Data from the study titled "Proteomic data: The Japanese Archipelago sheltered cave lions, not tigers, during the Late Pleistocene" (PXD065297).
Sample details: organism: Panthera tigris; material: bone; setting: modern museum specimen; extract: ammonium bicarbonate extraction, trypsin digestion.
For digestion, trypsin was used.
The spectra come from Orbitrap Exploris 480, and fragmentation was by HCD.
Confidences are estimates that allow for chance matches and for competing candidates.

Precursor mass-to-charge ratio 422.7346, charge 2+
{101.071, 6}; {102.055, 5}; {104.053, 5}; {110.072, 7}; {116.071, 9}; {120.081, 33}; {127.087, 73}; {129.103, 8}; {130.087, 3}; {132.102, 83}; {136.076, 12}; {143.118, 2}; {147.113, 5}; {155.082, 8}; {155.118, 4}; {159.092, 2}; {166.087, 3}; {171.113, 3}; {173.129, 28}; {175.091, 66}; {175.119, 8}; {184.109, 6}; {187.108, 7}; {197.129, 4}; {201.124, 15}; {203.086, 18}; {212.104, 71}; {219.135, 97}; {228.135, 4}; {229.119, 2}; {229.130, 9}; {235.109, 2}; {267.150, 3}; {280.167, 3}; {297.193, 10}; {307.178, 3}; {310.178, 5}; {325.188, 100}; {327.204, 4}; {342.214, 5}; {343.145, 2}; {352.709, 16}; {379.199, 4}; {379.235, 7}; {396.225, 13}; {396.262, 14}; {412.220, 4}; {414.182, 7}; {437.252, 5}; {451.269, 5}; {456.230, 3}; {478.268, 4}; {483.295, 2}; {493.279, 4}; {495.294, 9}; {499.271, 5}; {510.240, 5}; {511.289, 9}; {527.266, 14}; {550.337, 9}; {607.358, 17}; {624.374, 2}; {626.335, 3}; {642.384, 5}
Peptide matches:
1. AMPNLVSL (0.98)
Modified residues: none; Precursor error: +2.6 ppm; Share of listed intensity explained: 49%; Bonds covered: 5 of 7; Cleavage: one end was not made by the enzyme; Order not fixed by the main ion series: A1-M2, P3-N4
Fragment assignments:
{101.071, 6} [unassigned]; {102.055, 5} [unassigned]; {104.053, 5} [immonium M]; {110.072, 7} [unassigned]; {116.071, 9} [unassigned]; {120.081, 33} [unassigned]; {127.087, 73} [unassigned]; {129.103, 8} [unassigned]; {130.087, 3} [unassigned]; {132.102, 83} [y1]; {136.076, 12} [unassigned]; {143.118, 2} [unassigned]; {147.113, 5} [unassigned]; {155.082, 8} [unassigned]; {155.118, 4} [unassigned]; {159.092, 2} [unassigned]; {166.087, 3} [unassigned]; {171.113, 3} [unassigned]; {173.129, 28} [unassigned]; {175.091, 66} [a2]; {175.119, 8} [unassigned]; {184.109, 6} [unassigned]; {187.108, 7} [unassigned]; {197.129, 4} [unassigned]; {201.124, 15} [y2-H2O]; {203.086, 18} [b2]; {212.104, 71} [unassigned]; {219.135, 97} [y2]; {228.135, 4} [unassigned]; {229.119, 2} [unassigned]; {229.130, 9} [unassigned]; {235.109, 2} [unassigned]; {267.150, 3} [unassigned]; {280.167, 3} [unassigned]; {297.193, 10} [unassigned]; {307.178, 3} [unassigned]; {310.178, 5} [unassigned]; {325.188, 100} [int. PNL]; {327.204, 4} [int. NLV]; {342.214, 5} [unassigned]; {343.145, 2} [int. MPN]; {352.709, 16} [unassigned]; {379.199, 4} [unassigned]; {379.235, 7} [unassigned]; {396.225, 13} [unassigned]; {396.262, 14} [unassigned]; {412.220, 4} [unassigned]; {414.182, 7} [b4]; {437.252, 5} [unassigned]; {451.269, 5} [unassigned]; {456.230, 3} [int. MPNL]; {478.268, 4} [unassigned]; {483.295, 2} [unassigned]; {493.279, 4} [unassigned]; {495.294, 9} [unassigned]; {499.271, 5} [a5]; {510.240, 5} [b5-NH3]; {511.289, 9} [int. PNLVS]; {527.266, 14} [b5]; {550.337, 9} [unassigned]; {607.358, 17} [unassigned]; {624.374, 2} [y6-H2O]; {626.335, 3} [b6]; {642.384, 5} [y6]